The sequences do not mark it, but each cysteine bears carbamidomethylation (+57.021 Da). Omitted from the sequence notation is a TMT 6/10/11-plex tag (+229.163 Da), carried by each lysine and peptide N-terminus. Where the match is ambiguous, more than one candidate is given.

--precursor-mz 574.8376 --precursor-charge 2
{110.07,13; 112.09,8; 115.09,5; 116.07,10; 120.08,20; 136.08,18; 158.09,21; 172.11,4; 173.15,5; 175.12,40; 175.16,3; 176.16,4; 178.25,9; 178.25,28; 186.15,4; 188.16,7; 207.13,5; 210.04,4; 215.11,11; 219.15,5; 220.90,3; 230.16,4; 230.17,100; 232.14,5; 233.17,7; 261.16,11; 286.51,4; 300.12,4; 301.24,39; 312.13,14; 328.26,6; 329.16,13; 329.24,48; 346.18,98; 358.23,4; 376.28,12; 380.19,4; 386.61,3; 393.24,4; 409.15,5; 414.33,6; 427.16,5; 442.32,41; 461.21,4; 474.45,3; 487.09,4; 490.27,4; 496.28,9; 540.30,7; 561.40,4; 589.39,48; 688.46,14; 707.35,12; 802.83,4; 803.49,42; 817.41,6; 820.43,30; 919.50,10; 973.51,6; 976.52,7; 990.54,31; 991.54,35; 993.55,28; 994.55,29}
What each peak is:
175.12: y1 +R
232.14: y2 +G
346.18: y3 +N
461.21: y4 +D
707.35: y6 +FV
820.43: y7 +I
329.24: b1 +V
442.32: b2 +I
589.39: b3 +F
688.46: b4 +V
803.49: b5 +D
158.09: y1-NH3
215.11: y2-NH3
329.16: y3-NH3
301.24: a1
414.33: a2
561.40: a3
233.17: internal-IF-CO
261.16: internal-IF
112.09: Imm-R-NH3
120.08: Imm-F
230.17: whole tag
Likeliest peptide: VIFVDNGR (99%)
Monoisotopic mass: 1147.6552 Da; Share of listed intensity explained: 62%; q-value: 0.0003; Taxon: Desulfitobacterium hafniense; Termini: one end was not made by the enzyme

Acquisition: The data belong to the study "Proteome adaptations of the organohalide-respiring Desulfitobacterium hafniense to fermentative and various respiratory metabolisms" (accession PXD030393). Organism(s): Desulfitobacterium hafniense DCB-2. Sample details: strain: DCB-2; material: cells; extract: OFF-Gel peptide fraction; fraction: 04. The protein sample was treated with trypsin for digestion. Tandem mass spectra were obtained on Orbitrap Fusion Lumos by means of HCD fragmentation.